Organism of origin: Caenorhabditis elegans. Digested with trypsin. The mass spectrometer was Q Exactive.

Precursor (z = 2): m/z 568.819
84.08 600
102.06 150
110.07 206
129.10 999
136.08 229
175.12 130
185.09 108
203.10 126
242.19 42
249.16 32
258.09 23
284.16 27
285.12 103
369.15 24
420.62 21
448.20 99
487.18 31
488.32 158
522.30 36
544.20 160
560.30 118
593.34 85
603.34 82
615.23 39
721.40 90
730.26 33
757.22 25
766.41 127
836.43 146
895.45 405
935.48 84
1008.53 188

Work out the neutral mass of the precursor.
1135.623 Da, calculated as (m/z − 1.00728) × 2.

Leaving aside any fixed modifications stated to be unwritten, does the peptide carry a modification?
None to report.

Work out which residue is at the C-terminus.
That is arginine (R).

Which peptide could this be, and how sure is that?
KIEYDTLVR - 0.99

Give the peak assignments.
mz,ion
84.08,K-NH3 immonium
895.45,y7
136.08,Y immonium
1008.53,y8
488.32,y4
102.06,E immonium
175.12,y1
766.41,y6
560.30,p-NH3^2
603.34,y5
242.19,b2
Further peaks fit a co-eluting peptide: YFHINDGEDAGSDHE (3+, m/z 569.23): y2 285.12, b3 448.20, y4 487.18, y5 544.20, y6 615.23, y7 730.26